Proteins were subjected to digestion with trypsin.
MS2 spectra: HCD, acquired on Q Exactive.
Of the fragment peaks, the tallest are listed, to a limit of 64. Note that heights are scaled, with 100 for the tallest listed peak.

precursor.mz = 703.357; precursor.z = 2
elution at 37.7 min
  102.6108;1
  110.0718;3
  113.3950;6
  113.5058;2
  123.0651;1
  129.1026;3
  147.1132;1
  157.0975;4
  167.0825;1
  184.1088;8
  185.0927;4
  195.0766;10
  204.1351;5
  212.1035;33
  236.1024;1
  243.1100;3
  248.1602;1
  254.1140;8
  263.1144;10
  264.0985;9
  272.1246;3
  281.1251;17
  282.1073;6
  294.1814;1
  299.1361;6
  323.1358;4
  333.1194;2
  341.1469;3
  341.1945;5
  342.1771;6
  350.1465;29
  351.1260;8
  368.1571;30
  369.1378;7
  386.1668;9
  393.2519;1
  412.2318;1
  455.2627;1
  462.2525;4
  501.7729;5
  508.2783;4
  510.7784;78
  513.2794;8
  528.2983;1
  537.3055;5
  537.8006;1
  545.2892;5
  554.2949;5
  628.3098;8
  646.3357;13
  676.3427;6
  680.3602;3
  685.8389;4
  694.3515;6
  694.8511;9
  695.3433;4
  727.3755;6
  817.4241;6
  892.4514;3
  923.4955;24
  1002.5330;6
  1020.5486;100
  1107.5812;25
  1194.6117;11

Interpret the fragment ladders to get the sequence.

The precursor ion at m/z 703.357 carries charge 2+, so its neutral mass is 1404.699 Da.

y ladder, starting at 19.018 for water plus a proton, read from the C-terminus:
y1 147.1132: +128.0954 = K
y2 204.1351: +57.0219 = G
y3 341.1945: +137.0594 = H
y4 412.2318: +71.0373 = A
y5 513.2794: +101.0476 = T
y6 628.3098: +115.0304 = D
y7 727.3755: +99.0657 = V
y9 923.4955: +196.1200 = maybe P + V; order not shown
y10 1020.5486: +97.0531 = P
y11 1107.5812: +87.0326 = S
y12 1194.6117: +87.0305 = S
The whole peptide (MH+) lies 211.10 above the last y ion, matching maybe N + P; order not shown

b ladder (N-terminus first), start = proton (1.007):
b2 212.1035: +211.0962 = maybe N + P; order not shown
b3 299.1361: +87.0326 = S
b4 386.1668: +87.0307 = S

Together the steps give [gap 211.0962]SSP[gap 196.1200]VDTAHGK, with each open stretch written as its mass.

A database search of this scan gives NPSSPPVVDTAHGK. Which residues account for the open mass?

211.0962 = NP (calculated 211.096)
196.1200 = PV (calculated 196.121)
Whole peptide: calculated 1404.700 Da, measured 1404.699.

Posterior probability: 99%
Peak labels: 147.1132 y1 | 204.1351 y2 | 341.1945 y3 | 412.2318 y4 | 513.2794 y5 | 628.3098 y6 | 727.3755 y7 | 923.4955 y9 | 462.2525 y9(2+) | 1020.5486 y10 | 510.7784 y10(2+) | 1107.5812 y11 | 554.2949 y11(2+) | 1194.6117 y12 | 646.3357 y13(2+) | 212.1035 b2 | 299.1361 b3 | 386.1668 b4 | 129.1026 y1-18 | 1002.5330 y10-18 | 501.7729 y10-18(2+) | 545.2892 y11-18(2+) | 195.0766 b2-17 | 281.1251 b3-18 | 282.1073 b3-17 | 368.1571 b4-18 | 369.1378 b4-17 | 184.1088 a2 | 694.3515 p-18(2+) | 694.8511 p-17(2+) | 157.0975 int PS-28 | 167.0825 int PS-18 | 185.0927 int PS | 254.1140 int PSS-18 | 272.1246 int PSS | 294.1814 int PPV | 393.2519 int PPVV | 508.2783 int PPVVD | 110.0718 immonium H